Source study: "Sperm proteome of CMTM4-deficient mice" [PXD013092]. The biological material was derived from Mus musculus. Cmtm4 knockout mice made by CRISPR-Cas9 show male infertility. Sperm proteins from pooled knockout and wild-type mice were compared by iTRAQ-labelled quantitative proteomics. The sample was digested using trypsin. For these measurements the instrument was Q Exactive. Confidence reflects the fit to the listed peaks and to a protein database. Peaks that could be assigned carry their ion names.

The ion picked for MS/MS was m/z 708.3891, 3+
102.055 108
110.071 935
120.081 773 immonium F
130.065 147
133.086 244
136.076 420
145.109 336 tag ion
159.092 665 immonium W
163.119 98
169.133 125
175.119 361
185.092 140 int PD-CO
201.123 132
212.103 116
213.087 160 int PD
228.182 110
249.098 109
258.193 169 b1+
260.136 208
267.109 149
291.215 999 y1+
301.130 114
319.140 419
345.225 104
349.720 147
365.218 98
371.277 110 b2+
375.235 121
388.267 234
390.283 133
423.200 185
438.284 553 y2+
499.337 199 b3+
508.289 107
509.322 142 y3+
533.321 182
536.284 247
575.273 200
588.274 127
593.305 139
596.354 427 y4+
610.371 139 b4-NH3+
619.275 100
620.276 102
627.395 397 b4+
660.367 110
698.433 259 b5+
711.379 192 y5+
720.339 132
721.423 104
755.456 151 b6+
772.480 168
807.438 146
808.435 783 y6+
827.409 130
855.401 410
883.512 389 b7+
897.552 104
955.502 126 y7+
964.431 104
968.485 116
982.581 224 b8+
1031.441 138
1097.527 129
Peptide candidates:
  (+144.10)-IIQQAGQVWFPDSAFK(+144.10) - near certain
Calculated mass: 2122.1455 Da
Intensity explained: 48%
Cleavages seen: 15 of 15
Organism: Mus musculus